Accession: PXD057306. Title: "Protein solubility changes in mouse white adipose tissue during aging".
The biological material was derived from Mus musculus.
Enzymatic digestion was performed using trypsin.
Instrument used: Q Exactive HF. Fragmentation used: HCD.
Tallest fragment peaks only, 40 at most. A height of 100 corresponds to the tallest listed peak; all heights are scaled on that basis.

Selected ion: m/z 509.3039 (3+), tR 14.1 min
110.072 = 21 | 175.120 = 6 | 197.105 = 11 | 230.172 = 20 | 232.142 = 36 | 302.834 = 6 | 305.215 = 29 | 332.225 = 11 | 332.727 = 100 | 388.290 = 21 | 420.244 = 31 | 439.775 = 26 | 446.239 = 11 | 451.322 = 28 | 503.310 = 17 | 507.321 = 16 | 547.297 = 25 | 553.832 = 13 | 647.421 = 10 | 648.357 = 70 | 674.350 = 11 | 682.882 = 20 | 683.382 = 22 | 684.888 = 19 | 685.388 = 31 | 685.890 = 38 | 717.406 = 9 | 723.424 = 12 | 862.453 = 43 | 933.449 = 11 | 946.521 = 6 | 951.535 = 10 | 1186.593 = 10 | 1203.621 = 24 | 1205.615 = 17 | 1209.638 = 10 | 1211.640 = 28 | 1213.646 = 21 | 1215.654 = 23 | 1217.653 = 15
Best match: (tmtpro)-DLDVDGRK(tmtpro) [high, 90%]
Modified residues: a TMTpro tag on the N-terminus and a TMTpro tag on K8
Elemental formula: C53[13C]14H114N14[15N]4O21
Monoisotopic mass: 1524.8757 Da
Precursor error: +9.3 ppm
Organism: Mus musculus
Observed mass: 1524.890 Da
Residues the ladder does not order: L2-D3, V4-D5, G6-R7
Assigned peaks:
mz,ion
451.32,y1
332.73,y3^2+
439.78,y5^2+
553.83,y7^2+
420.24,b1
648.36,b3
862.45,b5
647.42,y3-17
305.22,cleaved tag